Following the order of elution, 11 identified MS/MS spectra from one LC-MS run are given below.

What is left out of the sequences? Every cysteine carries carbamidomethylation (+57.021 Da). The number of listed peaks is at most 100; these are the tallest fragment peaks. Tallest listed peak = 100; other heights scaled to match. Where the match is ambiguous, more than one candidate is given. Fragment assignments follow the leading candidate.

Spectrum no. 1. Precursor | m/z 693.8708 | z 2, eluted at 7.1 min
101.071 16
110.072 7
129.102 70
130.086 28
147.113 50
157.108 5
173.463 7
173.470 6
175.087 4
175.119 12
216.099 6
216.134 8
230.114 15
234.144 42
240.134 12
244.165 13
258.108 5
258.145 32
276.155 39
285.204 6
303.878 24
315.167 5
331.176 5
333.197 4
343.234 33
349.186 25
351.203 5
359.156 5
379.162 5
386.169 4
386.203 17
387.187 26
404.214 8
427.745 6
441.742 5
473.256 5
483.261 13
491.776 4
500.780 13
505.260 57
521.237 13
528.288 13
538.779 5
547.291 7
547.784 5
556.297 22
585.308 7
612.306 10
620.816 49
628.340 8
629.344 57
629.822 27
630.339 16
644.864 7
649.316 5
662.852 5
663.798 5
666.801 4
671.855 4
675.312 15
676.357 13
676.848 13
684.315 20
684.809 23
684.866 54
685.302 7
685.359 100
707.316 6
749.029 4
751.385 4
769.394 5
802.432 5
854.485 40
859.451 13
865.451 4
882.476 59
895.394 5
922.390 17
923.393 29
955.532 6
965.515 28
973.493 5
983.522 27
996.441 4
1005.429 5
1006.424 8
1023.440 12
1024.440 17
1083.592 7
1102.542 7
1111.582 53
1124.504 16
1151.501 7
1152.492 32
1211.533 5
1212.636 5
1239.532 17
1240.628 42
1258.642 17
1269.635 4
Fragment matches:
101.071,immonium Q
129.102,y1-H2O
130.086,y1-NH3
147.113,y1
230.114,internal-TQ
258.108,internal-QE
258.145,y2-H2O
276.155,y2
285.204,b2
359.156,internal-TQE
386.203,y3-H2O
387.187,y3-NH3
404.214,y3
441.742,b8 2+
483.261,b9-H2O 2+
505.260,y4
528.288,b4
547.291,b10-H2O 2+
547.784,b10-NH3 2+
556.297,b10 2+
585.308,b5
612.306,b11-NH3 2+
620.816,b11 2+
629.822,y11 2+
684.866,p-H2O 2+
685.359,p-NH3 2+
751.385,b7-H2O
769.394,b7
802.432,y7
854.485,a8
859.451,y8
865.451,b8-NH3
882.476,b8
955.532,a9
965.515,b9-H2O
973.493,y9
983.522,b9
1083.592,a10
1102.542,y10
1111.582,b10
1212.636,a11
1240.628,b11
1258.642,y11
Possible peptides:
1. KRENGPSITQEK - high
Chemical formula: C57H99N19O21
Monoisotopic mass: 1385.7263 Da
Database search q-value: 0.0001
Source protein: Filamin-A-interacting protein 1 (FILIP1, Q7Z7B0)
Order not fixed by the main ion series: P6-S7

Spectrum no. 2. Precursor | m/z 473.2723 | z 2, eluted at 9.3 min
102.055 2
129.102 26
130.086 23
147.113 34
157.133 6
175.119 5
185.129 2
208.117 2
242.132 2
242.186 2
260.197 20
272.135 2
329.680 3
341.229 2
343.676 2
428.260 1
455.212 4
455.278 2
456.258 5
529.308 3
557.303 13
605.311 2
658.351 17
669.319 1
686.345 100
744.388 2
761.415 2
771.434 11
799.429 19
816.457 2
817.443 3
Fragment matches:
102.055,immonium E
129.102,y1-H2O
130.086,y1-NH3
147.113,y1
157.133,a2
185.129,b2
242.186,y2-H2O
260.197,y2
341.229,b3
343.676,b6 2+
428.260,b4
529.308,a5
557.303,b5
605.311,y5
658.351,a6
669.319,b6-NH3
686.345,b6
744.388,y6-NH3
761.415,y6
771.434,a7
799.429,b7
Possible peptides:
1. ALRSEEIK - high
Chemical formula: C40H72N12O14
Monoisotopic mass: 944.5291 Da
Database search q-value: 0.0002
Source protein: Titin (TTN, Q8WZ42)
Order not fixed by the main ion series: A1-L2

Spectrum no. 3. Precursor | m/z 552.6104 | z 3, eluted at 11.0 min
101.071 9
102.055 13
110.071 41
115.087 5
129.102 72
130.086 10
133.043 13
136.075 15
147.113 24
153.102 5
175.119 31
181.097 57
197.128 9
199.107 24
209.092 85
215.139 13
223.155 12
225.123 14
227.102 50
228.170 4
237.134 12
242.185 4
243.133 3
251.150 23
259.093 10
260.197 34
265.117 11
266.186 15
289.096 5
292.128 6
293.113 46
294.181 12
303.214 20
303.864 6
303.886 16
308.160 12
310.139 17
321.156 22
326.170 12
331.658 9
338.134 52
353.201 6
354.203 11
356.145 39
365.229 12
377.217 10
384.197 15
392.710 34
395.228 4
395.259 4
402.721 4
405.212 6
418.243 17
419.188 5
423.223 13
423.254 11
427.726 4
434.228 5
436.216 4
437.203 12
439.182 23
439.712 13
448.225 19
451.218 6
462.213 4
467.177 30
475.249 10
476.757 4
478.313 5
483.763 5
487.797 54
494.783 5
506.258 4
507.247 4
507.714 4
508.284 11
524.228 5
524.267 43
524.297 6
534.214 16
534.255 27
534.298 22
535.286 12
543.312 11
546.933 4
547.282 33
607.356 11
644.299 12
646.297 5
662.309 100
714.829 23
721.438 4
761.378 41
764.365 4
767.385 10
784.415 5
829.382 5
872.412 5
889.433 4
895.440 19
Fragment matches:
101.071,immonium Q
102.055,immonium E
110.071,immonium H
129.102,y1-H2O
130.086,y1-NH3
133.043,immonium C(cam)
147.113,y1
228.170,b2
303.214,y2
331.658,y5 2+
365.229,b3
384.197,b6 2+
418.243,y3
436.216,y7-H2O 2+
439.712,b7-NH3 2+
448.225,b7 2+
478.313,b4
546.933,p-NH3 3+
547.282,y4
607.356,b5
644.299,y5-H2O
646.297,y10 2+
662.309,y5
714.829,y11 2+
761.378,y6
764.365,y12 2+
767.385,b6
872.412,y7-NH3
889.433,y7
895.440,b7
Possible peptides:
1. KVHLECQVDEDRK - high
Chemical formula: C68H114N22O24S
Monoisotopic mass: 1654.8097 Da
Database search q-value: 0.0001
Source protein: Titin (TTN, Q8WZ42)
Order not fixed by the main ion series: none

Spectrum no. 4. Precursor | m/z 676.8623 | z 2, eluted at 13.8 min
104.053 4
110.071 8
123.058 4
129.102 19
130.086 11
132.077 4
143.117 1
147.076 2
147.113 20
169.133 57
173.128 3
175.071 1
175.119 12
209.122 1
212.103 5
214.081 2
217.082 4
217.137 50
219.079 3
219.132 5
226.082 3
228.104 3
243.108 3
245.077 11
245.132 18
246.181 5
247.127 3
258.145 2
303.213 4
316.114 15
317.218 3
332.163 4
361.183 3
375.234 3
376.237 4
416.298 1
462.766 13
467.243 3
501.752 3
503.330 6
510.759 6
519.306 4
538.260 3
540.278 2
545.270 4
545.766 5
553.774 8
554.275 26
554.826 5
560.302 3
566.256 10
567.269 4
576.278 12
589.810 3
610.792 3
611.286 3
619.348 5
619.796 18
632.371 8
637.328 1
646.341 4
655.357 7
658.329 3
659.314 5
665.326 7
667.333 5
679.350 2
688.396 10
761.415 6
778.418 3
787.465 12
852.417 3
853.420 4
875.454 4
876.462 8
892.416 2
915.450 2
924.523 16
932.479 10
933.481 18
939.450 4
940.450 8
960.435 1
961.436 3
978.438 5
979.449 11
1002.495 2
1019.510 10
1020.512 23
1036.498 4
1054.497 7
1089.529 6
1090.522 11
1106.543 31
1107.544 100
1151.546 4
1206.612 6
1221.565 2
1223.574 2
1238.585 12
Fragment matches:
110.071,immonium H
129.102,y1-H2O
130.086,y1-NH3
147.113,y1
217.082,a2
245.077,b2
246.181,y2
316.114,b3
317.218,y3
462.766,y8 2+
519.306,y9 2+
538.260,a5
545.270,b10-H2O 2+
545.766,b10-NH3 2+
554.275,b10 2+
554.826,y10 2+
560.302,y5
566.256,b5
619.348,y11 2+
637.328,a6
665.326,b6
688.396,y6
787.465,y7
924.523,y8
1036.498,b9
1089.529,b10-H2O
1090.522,b10-NH3
1107.544,b10
1206.612,b11
Possible peptides:
1. DEALHVKNEAVK - high
Chemical formula: C58H97N17O20
Monoisotopic mass: 1351.7096 Da
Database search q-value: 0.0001
Source protein: Microtubule-associated protein 1A (MAP1A, P78559)
Order not fixed by the main ion series: N8-E9
Probably co-isolated: LMSSGNEESLRK (2+, m/z 675.84): b2 245.132, y2 303.213, b3 332.163, y3 416.298, y4 503.330, y5 632.371, y6 761.415, y7 875.454, y8 932.479, y9 1019.510, y10 1106.543

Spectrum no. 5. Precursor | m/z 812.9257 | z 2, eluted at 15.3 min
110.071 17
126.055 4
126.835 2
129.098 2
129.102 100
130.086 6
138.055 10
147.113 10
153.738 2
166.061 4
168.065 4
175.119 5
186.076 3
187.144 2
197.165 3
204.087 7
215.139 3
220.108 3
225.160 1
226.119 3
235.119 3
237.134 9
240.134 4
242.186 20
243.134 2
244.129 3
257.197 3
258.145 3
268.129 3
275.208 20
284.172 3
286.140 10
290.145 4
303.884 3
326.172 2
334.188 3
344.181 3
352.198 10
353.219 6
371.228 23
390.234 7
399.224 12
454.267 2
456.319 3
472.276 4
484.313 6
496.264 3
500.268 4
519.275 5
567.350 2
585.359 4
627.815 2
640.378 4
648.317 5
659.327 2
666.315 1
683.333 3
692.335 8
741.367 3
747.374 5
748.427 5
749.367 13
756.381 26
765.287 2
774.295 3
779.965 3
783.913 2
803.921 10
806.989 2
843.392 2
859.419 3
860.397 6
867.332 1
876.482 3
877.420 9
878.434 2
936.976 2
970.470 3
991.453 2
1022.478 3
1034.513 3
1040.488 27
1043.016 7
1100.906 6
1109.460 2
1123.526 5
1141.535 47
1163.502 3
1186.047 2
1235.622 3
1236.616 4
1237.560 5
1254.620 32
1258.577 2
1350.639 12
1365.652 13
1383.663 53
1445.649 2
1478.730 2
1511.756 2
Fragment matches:
129.102,y1-H2O
130.086,y1-NH3
147.113,y1
187.144,internal-LT-CO
215.139,internal-LT
225.160,b2-NH3
240.134,internal-KE-H2O
242.186,b2
243.134,internal-EL
244.129,internal-DK
257.197,y2-H2O
258.145,internal-KE
275.208,y2
326.172,internal-ELT-H2O
344.181,internal-ELT
353.219,b3-H2O
371.228,b3
390.234,y3
456.319,a4
472.276,internal-KELT
484.313,b4
519.275,y4
567.350,b5-H2O
585.359,b5
627.815,y10 2+
648.317,y5
683.333,y11-H2O 2+
692.335,y11 2+
747.374,y12-H2O 2+
748.427,b6
749.367,y6
756.381,y12 2+
803.921,p-H2O 2+
859.419,y7-H2O
860.397,y7-NH3
876.482,b7
877.420,y7
1022.478,y8-H2O
1040.488,y8
1123.526,y9-H2O
1141.535,y9
1235.622,b10
1236.616,y10-H2O
1254.620,y10
1350.639,b11
1365.652,y11-H2O
1383.663,y11
1478.730,b12
1511.756,y12
Possible peptides:
1. IKELTYQTEEDKK - high
Chemical formula: C71H117N17O26
Monoisotopic mass: 1623.8356 Da
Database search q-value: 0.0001
Source protein: Myosin-6 (MYH6, P13533)
Order not fixed by the main ion series: none

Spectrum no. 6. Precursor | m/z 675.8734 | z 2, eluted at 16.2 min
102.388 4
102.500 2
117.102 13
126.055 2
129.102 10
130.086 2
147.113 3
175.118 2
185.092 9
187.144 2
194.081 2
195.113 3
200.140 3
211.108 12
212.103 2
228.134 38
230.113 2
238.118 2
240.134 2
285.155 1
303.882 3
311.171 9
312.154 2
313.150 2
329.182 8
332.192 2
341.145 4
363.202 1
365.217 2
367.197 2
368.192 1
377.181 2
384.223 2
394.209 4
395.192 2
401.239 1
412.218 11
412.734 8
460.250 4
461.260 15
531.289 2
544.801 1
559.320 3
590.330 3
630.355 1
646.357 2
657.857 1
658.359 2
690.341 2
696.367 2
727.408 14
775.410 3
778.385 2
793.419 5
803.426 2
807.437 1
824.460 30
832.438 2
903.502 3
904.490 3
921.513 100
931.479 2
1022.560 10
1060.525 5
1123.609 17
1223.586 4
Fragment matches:
129.102,y1-H2O
130.086,y1-NH3
147.113,y1
195.113,internal-PP
200.140,a2
211.108,b2-NH3
212.103,internal-QT-H2O
228.134,b2
230.113,internal-QT
285.155,internal-VQG
311.171,b3-H2O
312.154,b3-NH3
329.182,b3
332.192,y3
363.202,internal-PPPA
365.217,internal-PPAV
412.218,b4-H2O
412.734,y8 2+
460.250,y4
461.260,y9 2+
559.320,y5
590.330,internal-PPPAVQ
630.355,y6
727.408,y7
807.437,y8-NH3
824.460,y8
904.490,y9-NH3
921.513,y9
1022.560,y10
1123.609,y11
Possible peptides:
1. VQTTPPPAVQGQK - high
Chemical formula: C59H99N17O19
Monoisotopic mass: 1349.7303 Da
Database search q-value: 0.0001
Source protein: AP2-associated protein kinase 1 (AAK1, Q2M2I8)
Order not fixed by the main ion series: V1-Q2, G11-Q12

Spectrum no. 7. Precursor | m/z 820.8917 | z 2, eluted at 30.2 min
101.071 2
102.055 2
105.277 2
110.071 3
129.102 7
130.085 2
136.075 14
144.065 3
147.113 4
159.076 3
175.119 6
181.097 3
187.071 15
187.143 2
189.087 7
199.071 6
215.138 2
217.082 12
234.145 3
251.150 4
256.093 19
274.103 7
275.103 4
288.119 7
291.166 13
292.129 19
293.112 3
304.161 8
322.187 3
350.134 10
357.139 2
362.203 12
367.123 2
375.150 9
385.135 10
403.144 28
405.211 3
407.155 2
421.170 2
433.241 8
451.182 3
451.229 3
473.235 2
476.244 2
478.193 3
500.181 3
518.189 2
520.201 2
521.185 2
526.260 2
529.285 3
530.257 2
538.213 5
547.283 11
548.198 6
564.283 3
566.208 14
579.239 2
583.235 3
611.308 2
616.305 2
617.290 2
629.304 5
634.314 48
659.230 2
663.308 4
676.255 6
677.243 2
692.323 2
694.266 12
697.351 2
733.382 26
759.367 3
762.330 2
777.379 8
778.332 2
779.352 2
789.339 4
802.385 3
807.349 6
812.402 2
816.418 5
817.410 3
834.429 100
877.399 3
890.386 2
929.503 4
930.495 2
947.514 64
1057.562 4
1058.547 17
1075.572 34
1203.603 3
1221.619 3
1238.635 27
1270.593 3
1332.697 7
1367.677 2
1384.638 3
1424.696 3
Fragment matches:
101.071,immonium Q
102.055,immonium E
129.102,y1-H2O
130.085,y1-NH3
136.075,immonium Y
147.113,y1
159.076,internal-TG
187.071,internal-GE
187.143,internal-IT-CO
189.087,a2
199.071,b2-H2O
215.138,internal-IT
217.082,b2
234.145,y2
256.093,b3-H2O
274.103,b3
275.103,internal-EY-H2O
288.119,internal-TGE
291.166,y3
292.129,internal-YQ
293.112,internal-EY
350.134,internal-GEY
362.203,y4
375.150,a4
385.135,b4-H2O
403.144,b4
405.211,internal-YQI
421.170,internal-EYQ
433.241,y5
451.182,internal-TGEY
478.193,internal-GEYQ
529.285,y11-H2O 2+
530.257,y6-NH3
538.213,a5
547.283,y6
548.198,b5-H2O
566.208,b5
611.308,y12-NH3 2+
616.305,y7-H2O
617.290,y7-NH3
634.314,y7
676.255,b6-H2O
677.243,b6-NH3
694.266,b6
733.382,y8
779.352,a7
789.339,b7-H2O
807.349,b7
816.418,y9-H2O
817.410,y9-NH3
834.429,y9
890.386,b8-H2O
929.503,y10-H2O
930.495,y10-NH3
947.514,y10
1057.562,y11-H2O
1058.547,y11-NH3
1075.572,y11
1221.619,y12-NH3
1238.635,y12
1367.677,y13
1424.696,y14
Possible peptides:
1. DTGEYQITVSNAAGSK - high
Chemical formula: C68H109N19O28
Monoisotopic mass: 1639.7689 Da
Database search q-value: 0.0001
Source protein: Titin (TTN, Q8WZ42)
Order not fixed by the main ion series: D1-T2

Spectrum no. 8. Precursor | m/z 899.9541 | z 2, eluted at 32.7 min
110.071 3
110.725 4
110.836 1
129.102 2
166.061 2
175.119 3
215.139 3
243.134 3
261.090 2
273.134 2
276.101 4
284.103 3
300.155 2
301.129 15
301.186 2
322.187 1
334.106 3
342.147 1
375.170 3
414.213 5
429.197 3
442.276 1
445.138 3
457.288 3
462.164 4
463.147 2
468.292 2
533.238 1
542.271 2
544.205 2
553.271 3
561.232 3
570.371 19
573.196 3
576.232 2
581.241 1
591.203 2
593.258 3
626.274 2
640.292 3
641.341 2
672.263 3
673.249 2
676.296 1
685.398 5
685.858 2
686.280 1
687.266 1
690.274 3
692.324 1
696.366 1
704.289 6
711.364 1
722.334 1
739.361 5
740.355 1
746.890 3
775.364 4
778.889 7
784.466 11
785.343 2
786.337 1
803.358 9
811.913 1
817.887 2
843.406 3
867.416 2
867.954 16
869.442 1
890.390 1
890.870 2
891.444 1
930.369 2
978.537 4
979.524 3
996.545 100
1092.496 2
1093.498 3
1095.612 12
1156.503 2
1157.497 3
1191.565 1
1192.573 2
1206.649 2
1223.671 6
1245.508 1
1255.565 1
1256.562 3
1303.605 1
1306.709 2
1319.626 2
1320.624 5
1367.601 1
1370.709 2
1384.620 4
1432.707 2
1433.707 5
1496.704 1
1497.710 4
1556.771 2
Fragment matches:
129.102,y1-H2O
215.139,a2
243.134,b2
276.101,internal-M[Oxidation]Q
300.155,b3
301.186,y3
334.106,internal-GEM[Oxidation]
375.170,internal-M[Oxidation]QV
429.197,b4
457.288,y4
462.164,internal-GEM[Oxidation]Q
463.147,internal-EGEM[Oxidation]
570.371,y5
576.232,b5
640.292,b6-CH4SO
676.296,a6
685.398,y6
685.858,y12 2+
686.280,b6-H2O
687.266,b6-NH3
696.366,internal-PDVDIR
704.289,b6
739.361,b7-CH4SO
746.890,y14-CH4SO 2+
775.364,a7
778.889,y14 2+
784.466,y7
785.343,b7-H2O
786.337,b7-NH3
803.358,b7
817.887,b15-H2O 2+
843.406,y15 2+
867.954,p-CH4SO 2+
891.444,p-NH3 2+
978.537,y9-H2O
979.524,y9-NH3
996.545,y9
1095.612,y10
1206.649,y11-NH3
1223.671,y11
1306.709,y12-CH4SO
1370.709,y12
1556.771,y14
Possible peptides:
1. IEGEM[Oxidation]QVPDVDIRGPK - high
Chemical formula: C76H127N21O27S
Monoisotopic mass: 1797.8931 Da
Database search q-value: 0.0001
Source protein: Neuroblast differentiation-associated protein AHNAK (AHNAK, Q09666)
Order not fixed by the main ion series: P8-D9, G14-K16
Probably co-isolated: YHIQVCTTTPCM[Oxidation]LR (2+, m/z 898.42): y1 175.119, b2 301.129, b3 414.213, b4 542.271, b5 641.341, y5 692.324

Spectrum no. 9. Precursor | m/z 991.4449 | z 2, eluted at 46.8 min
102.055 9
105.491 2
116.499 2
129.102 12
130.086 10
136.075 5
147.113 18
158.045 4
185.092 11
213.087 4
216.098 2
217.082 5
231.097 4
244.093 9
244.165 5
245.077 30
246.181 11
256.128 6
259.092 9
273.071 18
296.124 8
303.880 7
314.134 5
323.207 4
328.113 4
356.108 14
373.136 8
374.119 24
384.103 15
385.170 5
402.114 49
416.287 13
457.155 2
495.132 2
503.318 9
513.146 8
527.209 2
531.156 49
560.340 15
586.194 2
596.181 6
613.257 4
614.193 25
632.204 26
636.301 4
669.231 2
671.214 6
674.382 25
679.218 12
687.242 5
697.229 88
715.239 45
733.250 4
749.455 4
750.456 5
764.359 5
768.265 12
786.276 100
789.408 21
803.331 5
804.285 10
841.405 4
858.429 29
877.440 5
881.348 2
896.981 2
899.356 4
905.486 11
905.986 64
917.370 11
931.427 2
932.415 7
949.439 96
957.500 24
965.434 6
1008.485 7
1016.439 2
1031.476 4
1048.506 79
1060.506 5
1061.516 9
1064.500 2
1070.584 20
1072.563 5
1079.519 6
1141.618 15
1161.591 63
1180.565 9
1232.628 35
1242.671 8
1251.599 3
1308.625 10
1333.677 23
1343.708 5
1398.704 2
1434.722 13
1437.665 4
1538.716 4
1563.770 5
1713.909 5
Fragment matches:
102.055,immonium E
129.102,y1-H2O
130.086,y1-NH3
147.113,y1
216.098,a2
244.093,b2
356.108,b3-NH3
373.136,b3
527.209,b5-H2O
636.301,y5
764.359,y6
877.440,y7
1008.485,y8
1061.516,y9-H2O
1079.519,y9
1180.565,y10
1251.599,y11
1308.625,y12
1437.665,y13
1538.716,y14
Possible peptides:
1. NEEATEGATAMLQCELSK - fairly high
Chemical formula: C79H132N22O33S2
Monoisotopic mass: 1980.8769 Da
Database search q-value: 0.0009
Source protein: Isoform 7 of Obscurin (OBSCN, Q5VST9-7)
Order not fixed by the main ion series: N1-E2, C14-S17

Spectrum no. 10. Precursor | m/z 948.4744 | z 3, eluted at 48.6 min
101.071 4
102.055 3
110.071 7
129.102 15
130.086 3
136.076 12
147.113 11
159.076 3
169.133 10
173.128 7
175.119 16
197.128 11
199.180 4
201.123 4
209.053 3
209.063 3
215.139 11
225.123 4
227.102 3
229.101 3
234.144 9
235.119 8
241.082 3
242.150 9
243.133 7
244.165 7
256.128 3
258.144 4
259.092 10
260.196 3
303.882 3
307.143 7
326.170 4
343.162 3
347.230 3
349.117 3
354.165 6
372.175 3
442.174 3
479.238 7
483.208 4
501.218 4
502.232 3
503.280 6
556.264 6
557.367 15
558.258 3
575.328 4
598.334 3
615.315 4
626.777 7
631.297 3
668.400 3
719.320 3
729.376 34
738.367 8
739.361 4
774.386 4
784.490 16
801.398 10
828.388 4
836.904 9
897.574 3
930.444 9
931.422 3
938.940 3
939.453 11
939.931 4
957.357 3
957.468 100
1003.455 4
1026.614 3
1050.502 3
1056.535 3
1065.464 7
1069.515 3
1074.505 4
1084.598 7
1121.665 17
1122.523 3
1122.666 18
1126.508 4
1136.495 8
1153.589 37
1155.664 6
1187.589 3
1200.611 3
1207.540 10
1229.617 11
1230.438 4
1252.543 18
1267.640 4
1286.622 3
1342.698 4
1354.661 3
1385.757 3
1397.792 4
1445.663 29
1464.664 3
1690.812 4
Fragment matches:
101.071,immonium Q
102.055,immonium E
110.071,immonium H
129.102,y1-H2O
130.086,y1-NH3
147.113,y1
199.180,a2
242.150,internal-AGL
258.144,y2-H2O
326.170,internal-PEV
349.117,internal-M[Oxidation]SN
479.238,y8 2+
503.280,y4
575.328,b5
615.315,b12 2+
631.297,internal-PHNPNA
729.376,y6
836.904,b16-H2O 2+
939.453,y8-H2O
957.468,y8
1056.535,y9
1153.589,y10
1229.617,b12
1267.640,y11
1342.698,b13
1354.661,y12
1690.812,b16
Possible peptides:
1. LIPHNPNAGLSDLM[Oxidation]SNPVPMPEVQEK - fairly high
Chemical formula: C123H199N33O40S2
Monoisotopic mass: 2842.3994 Da
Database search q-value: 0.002
Source protein: Ryanodine receptor 2 (RYR2, Q92736)
Order not fixed by the main ion series: L1-N5, P6-D12, P19-M20, P21-E22, V23-E25

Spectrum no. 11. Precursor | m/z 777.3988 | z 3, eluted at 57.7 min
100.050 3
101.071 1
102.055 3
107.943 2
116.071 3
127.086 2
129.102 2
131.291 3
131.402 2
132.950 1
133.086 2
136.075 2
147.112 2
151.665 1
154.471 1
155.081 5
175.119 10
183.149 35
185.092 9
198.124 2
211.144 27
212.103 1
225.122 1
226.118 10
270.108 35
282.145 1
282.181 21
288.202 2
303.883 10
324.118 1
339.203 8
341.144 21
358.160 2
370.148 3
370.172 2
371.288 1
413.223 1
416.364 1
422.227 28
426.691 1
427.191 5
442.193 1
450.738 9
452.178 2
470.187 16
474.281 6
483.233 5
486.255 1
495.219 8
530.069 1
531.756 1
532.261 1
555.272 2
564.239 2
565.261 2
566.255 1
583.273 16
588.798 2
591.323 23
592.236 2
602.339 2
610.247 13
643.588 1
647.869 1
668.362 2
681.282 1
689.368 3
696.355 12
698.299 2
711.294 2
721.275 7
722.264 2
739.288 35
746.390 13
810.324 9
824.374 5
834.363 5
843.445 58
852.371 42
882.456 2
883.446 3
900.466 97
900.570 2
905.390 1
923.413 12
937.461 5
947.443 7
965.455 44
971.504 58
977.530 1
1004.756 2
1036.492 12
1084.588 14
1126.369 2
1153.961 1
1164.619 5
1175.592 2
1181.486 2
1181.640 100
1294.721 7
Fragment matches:
101.071,immonium Q
102.055,immonium E
127.086,internal-PG-CO
155.081,internal-PG
175.119,y1
183.149,internal-LP-CO
185.092,b2
198.124,internal-PQ-CO
211.144,internal-LP
212.103,internal-GPG
226.118,internal-PQ
270.108,internal-PGD
282.145,b3
282.181,internal-PLA
288.202,y2
339.203,internal-PLAG
341.144,internal-DPQ
358.160,internal-DEL
370.172,internal-PGSQ
413.223,y7-H2O 2+
422.227,y7 2+
450.738,y8 2+
470.187,internal-PQDE
474.281,y3
486.255,y9 2+
495.219,internal-PGDPQ
583.273,internal-PQDEL
591.323,y11 2+
602.339,y4
610.247,internal-PGDPQD
647.869,y12 2+
689.368,y5
696.355,internal-PQDELL
746.390,y6
843.445,y7
882.456,y8-H2O
883.446,y8-NH3
900.466,y8
971.504,y9
1084.588,y10
1164.619,y11-NH3
1181.640,y11
1294.721,y12
Possible peptides:
1. [Acetyl]-AAPGDPQDELLPLAGPGSQWLR - high
Chemical formula: C104H160N28O33
Monoisotopic mass: 2329.1703 Da
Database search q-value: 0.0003
Source protein: Reticulon-1 (RTN1, Q16799)
Order not fixed by the main ion series: A1-A2, G4-L10

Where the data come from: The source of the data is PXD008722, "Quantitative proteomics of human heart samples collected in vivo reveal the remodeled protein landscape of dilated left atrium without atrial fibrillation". The sample derives from Homo sapiens. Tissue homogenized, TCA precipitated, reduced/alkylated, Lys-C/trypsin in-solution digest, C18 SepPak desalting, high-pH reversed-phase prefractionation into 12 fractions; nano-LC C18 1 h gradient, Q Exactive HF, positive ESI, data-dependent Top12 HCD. Peptides were generated by digestion with trypsin. Peptide fragmentation: HCD.